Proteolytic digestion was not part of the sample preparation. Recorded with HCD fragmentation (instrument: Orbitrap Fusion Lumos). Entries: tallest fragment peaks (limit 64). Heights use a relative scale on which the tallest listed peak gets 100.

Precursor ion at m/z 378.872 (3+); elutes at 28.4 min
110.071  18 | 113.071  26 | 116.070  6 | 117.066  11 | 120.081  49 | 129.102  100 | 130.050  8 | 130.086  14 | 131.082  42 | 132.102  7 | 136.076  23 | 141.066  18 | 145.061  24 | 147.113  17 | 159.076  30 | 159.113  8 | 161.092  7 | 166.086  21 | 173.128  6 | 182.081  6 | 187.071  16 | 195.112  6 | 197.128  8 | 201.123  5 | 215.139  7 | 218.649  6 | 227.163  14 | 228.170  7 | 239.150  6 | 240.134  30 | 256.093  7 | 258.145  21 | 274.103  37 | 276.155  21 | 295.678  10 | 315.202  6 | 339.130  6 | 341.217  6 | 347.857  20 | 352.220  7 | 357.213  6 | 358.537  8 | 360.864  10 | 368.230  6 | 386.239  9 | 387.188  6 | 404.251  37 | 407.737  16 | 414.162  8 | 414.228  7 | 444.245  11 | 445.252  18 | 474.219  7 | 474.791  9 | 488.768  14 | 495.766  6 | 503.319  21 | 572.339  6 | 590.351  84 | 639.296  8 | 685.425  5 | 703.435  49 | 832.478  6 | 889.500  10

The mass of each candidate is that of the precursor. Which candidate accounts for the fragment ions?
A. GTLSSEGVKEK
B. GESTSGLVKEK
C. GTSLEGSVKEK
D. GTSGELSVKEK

D. The b and y ions that match come to 6 for A, 6 for B, 10 for C and 13 for D.

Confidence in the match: 99%
Annotated peaks:
y1-H2O 129.102
y5 590.351
y6 703.435
a2 131.082
y3 404.251
SGE internal 274.103
b2 159.076
SG internal 145.061
y2-H2O 258.145
y4 503.319
y2 276.155
y8++ 445.252
b2-H2O 141.066
y1 147.113
y7-H2O++ 407.737
GE internal 187.071
y1-NH3 130.086
y9++ 488.768
SG-CO internal 117.066
SVKE internal 444.245
y5++ 295.678
y8 889.500
y3-H2O 386.239
b5-H2O 414.162
y6++ 352.220
SGE-H2O internal 256.093
VK internal 228.170
SGEL internal 387.188
y7 832.478
LS-CO internal 173.128
y5-H2O 572.339
SVK internal 315.202
VKE internal 357.213
LS internal 201.123
y6-H2O 685.425